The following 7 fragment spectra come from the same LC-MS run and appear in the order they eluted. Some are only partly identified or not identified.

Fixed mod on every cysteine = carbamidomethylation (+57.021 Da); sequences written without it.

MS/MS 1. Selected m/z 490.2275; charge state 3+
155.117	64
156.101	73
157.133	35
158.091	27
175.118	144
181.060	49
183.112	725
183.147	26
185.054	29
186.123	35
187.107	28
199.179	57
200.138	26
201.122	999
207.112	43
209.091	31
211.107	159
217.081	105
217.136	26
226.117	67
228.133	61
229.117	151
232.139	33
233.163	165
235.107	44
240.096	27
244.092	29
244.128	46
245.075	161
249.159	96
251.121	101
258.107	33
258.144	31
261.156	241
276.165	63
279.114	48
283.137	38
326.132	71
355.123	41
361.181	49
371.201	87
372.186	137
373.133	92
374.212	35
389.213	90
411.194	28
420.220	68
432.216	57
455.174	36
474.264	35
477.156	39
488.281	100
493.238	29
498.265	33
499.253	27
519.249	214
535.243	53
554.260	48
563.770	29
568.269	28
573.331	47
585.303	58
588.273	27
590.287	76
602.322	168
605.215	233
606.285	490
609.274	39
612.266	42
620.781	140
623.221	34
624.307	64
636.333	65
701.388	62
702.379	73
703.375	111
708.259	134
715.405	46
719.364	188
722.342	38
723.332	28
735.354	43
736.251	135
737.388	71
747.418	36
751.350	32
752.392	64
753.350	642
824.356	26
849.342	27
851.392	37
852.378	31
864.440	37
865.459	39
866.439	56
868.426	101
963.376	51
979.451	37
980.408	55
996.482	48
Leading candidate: EVDEQMLNVQNK and a sodium ion in place of a proton (+21.982 Da), position not fixed by the fragments
Reliability: more likely than not
Other possibilities: EVDEQMINVQNK, carrying a sodium ion in place of a proton (+21.982 Da) at an undetermined site (less likely)
I/L variants: identical fragment masses.
Observed mass: 1467.661 Da
Interpreted peaks for the leading candidate: {"a2": 201.122, "y2": 261.156, "b5-H2O": 605.215, "y5": 602.322, "b2-H2O": 211.107, "b2": 229.117, "y10++": 620.781, "y3-NH3": 372.186, "b6-H2O": 736.251, "y4": 488.281, "y3": 389.213, "y3-H2O": 371.201, "b3-H2O": 326.132, "y5-NH3": 585.303, "b8-H2O": 963.376, "y9-H2O++": 554.260, "y2-NH3": 244.128, "y6": 715.405, "y10-NH3++": 612.266, "b4-H2O": 477.156, "b5": 623.221, "b7-H2O": 849.342}

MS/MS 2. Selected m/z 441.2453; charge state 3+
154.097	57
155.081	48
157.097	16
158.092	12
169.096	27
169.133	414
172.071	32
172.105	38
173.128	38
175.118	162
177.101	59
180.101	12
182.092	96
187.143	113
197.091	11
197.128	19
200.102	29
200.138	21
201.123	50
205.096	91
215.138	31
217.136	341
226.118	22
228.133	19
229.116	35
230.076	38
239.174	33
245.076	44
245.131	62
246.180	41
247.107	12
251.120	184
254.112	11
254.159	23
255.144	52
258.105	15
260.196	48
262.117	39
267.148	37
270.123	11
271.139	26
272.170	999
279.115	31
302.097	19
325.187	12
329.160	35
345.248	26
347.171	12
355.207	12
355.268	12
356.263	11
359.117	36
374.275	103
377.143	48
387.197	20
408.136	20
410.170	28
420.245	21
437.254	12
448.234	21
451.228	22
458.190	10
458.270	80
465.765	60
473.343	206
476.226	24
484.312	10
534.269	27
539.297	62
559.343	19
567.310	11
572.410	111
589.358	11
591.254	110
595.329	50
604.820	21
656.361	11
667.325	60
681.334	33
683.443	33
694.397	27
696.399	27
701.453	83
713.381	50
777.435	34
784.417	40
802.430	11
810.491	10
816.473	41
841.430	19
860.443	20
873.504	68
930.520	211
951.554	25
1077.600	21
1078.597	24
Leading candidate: IMFGGDEVLK(+14.02)AK
Reliability: highly likely
Precursor error: +2.2 ppm
Observed mass: 1320.714 Da
Stretches of unproven order: L9-K12
Interpreted peaks: {"a2": 217.136, "y9": 930.520, "y4": 473.343, "y5": 572.410, "y6": 701.453, "y8": 873.504, "y10++": 539.297, "b2": 245.131, "y9++": 465.765, "y2-NH3": 201.123, "int(FGGD)": 377.143, "y7": 816.473, "int(FGG)": 262.117, "int(GGD)": 230.076, "int(GGDE)": 359.117, "y6-H2O": 683.443, "y10 M+1": 1078.597, "y10": 1077.600, "y11++": 604.820, "y2-H2O": 200.138, "int(GDE)": 302.097, "int(VLK(+14.02))": 355.268, "y8++": 437.254, "int(EVLK(+14.02))": 484.312}

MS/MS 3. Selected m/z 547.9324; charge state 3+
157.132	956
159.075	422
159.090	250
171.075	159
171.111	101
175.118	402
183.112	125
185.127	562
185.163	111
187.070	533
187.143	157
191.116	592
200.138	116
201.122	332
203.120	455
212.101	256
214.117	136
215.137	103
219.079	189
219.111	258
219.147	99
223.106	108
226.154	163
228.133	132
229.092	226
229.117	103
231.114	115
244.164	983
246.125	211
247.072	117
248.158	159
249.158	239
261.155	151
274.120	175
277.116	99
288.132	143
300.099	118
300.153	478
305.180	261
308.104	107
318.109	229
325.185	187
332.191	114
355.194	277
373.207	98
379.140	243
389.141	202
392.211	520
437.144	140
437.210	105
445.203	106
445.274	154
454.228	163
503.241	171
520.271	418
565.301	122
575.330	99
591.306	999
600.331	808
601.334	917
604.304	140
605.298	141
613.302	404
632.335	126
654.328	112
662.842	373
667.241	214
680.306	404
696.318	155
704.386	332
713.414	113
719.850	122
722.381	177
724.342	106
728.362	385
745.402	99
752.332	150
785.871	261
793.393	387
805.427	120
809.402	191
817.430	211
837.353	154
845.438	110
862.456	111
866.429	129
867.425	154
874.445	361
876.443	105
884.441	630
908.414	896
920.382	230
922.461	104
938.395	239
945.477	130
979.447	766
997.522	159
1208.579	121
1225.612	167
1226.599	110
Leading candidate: no peptide assigned
Observed mass: 1640.775 Da

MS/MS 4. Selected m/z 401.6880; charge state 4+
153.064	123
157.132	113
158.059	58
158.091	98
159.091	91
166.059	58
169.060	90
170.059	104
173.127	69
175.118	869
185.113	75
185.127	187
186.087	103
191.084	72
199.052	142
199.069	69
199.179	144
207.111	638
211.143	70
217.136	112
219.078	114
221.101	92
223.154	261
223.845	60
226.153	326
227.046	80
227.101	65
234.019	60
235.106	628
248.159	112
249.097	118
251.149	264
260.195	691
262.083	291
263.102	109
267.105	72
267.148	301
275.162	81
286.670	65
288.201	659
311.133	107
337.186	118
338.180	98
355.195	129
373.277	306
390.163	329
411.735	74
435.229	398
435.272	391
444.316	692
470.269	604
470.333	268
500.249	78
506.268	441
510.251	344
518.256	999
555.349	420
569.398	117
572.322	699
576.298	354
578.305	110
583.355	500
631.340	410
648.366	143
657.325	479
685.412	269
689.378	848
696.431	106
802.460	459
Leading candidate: TCENM(+15.99)EHLHFLR isolated at M+1
Reliability: highly likely
Observed mass: 1602.723 Da (M+1 peak)
Stretches of unproven order: T1-C2, E3-E6
Interpreted peaks: {"y1": 175.118, "y4": 572.322, "y2": 288.201, "y3": 435.272, "b2": 262.083, "y5": 685.412, "y1-NH3": 158.091, "y6++": 411.735, "y4++": 286.670}

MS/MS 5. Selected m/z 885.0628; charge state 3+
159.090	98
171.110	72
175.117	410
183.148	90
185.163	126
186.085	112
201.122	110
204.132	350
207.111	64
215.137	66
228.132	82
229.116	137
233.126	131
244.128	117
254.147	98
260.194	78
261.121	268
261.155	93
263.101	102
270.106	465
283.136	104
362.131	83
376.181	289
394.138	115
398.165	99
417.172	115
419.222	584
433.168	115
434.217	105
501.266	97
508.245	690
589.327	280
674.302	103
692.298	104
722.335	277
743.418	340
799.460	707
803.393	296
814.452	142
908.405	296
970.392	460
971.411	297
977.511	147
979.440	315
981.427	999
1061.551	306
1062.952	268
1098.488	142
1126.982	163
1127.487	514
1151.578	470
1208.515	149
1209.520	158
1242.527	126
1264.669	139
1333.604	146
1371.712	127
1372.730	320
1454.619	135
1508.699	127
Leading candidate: LGTEGAYPPYNFINDAGEVDGFER and a sodium ion in place of a proton (+21.982 Da), position not fixed by the fragments
Reliability: about even
Observed mass: 2652.167 Da
Interpreted peaks: {"y17++": 981.427, "y4": 508.245, "y1": 175.117, "y9": 979.440, "y8": 908.405, "y6": 722.335, "y18++": 1062.952, "y20++": 1126.982, "y19++": 1098.488, "b7-H2O": 674.302, "b3-H2O": 254.147, "b2": 171.110}

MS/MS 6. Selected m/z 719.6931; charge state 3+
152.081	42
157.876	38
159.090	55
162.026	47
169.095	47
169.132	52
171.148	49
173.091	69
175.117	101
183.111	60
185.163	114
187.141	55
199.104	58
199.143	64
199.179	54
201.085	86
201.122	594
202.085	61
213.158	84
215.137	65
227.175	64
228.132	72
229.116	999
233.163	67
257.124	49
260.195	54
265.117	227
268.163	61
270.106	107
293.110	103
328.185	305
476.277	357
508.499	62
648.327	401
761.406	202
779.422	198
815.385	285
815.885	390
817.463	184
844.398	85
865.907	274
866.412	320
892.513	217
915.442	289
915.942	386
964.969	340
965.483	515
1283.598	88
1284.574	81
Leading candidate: VEVVTPEEYTGGIIGDLTSR with a sodium ion in place of a proton (+21.982 Da) (unlocalised)
Reliability: about even
Observed mass: 2156.057 Da
Interpreted peaks: {"b2": 229.116, "a2": 201.122, "y6": 648.327, "y15++ M+1": 815.885, "y17++ M+1": 915.942, "y4": 476.277, "y18++": 964.969, "y16++ M+1": 866.412, "b3": 328.185, "y17++": 915.442, "y15++": 815.385, "y16++": 865.907, "int(YT)": 265.117, "y7": 761.406, "int(EY)": 293.110, "y1": 175.117, "int(GGI)": 228.132, "int(LT)": 215.137, "int(VV)": 199.143, "int(II)": 227.175, "int(TP)": 199.104, "int(LT-CO)": 187.141, "int(II-CO)": 199.179, "int(VV-CO)": 171.148}

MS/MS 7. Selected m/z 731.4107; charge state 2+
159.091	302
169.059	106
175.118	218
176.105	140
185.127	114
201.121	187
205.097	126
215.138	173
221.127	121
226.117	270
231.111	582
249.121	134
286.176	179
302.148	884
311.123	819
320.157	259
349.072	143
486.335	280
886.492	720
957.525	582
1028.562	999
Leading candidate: FTALAAGEVDVLVR isolated at M+1
Reliability: almost certain
Observed mass: 1460.807 Da (M+1 peak)
Stretches of unproven order: F1-T2, G7-D10, V11-V13
Interpreted peaks: {"y10": 1028.562, "b3-H2O": 302.148, "y8": 886.492, "b2-H2O": 231.111, "y9": 957.525, "y4": 486.335, "b3": 320.157, "y1": 175.118, "int(TAL)": 286.176, "b2": 249.121, "a2": 221.127, "int(AL)": 185.127}

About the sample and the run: Peptides were produced with trypsin as the protease. Analysis was carried out on Q Exactive.